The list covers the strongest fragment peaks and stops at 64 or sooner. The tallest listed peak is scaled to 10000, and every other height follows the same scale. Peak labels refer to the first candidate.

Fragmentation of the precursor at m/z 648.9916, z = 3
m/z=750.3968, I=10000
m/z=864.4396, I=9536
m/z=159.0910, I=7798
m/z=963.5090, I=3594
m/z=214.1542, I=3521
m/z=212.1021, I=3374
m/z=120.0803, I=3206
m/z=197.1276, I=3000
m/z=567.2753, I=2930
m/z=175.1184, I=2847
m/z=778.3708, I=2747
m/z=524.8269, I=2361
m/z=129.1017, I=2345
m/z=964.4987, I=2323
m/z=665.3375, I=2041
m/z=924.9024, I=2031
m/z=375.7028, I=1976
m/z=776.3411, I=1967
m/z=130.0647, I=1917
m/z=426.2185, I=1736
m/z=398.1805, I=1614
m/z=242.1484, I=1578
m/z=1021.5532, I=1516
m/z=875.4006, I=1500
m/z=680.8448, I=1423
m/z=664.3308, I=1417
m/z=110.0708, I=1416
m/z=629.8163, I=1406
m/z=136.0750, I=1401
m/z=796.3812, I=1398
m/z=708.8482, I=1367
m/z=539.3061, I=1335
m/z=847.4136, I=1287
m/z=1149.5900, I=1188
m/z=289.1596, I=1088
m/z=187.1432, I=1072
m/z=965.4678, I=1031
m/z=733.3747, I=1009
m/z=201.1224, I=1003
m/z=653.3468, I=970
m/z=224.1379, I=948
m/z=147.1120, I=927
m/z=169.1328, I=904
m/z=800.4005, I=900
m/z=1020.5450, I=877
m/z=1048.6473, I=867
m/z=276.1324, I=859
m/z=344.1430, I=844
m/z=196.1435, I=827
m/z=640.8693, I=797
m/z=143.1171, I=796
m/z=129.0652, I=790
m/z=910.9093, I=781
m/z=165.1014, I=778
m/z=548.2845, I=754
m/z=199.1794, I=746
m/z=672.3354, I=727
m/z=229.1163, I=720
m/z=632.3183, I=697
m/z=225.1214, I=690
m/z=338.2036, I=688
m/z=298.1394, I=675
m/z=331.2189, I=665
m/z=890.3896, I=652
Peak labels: [(175.1184, "y1"), (289.1596, "y2"), (426.2185, "y3"), (539.3061, "y4"), (653.3468, "y5"), (750.3968, "y6"), (375.7028, "y6^2"), (864.4396, "y7"), (963.5090, "y8"), (1149.5900, "y9"), (632.3183, "y10^2"), (680.8448, "y11^2"), (242.1484, "b2"), (796.3812, "b7"), (733.3747, "y6-17"), (847.4136, "y7-17"), (672.3354, "y11-17^2"), (224.1379, "b2-18"), (225.1214, "b2-17"), (338.2036, "b3-17"), (567.2753, "b5-18"), (664.3308, "b6-18"), (778.3708, "b7-18"), (214.1542, "a2"), (201.1224, "internal-ID-28"), (212.1021, "internal-PN"), (229.1163, "internal-ID"), (344.1430, "internal-IDD"), (398.1805, "internal-PNW"), (110.0708, "H immonium"), (159.0910, "W immonium")]
Best match: QLIDDPNWVNPNLHNR
Estimated probability: 99%
Modifications: none
Formula: C85H129N27O26
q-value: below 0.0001
Order not fixed by the main ion series: Q1-L2, I3-D5

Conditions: The peptides come from proteins digested with trypsin. Measured on Orbitrap Exploris 480 (HCD).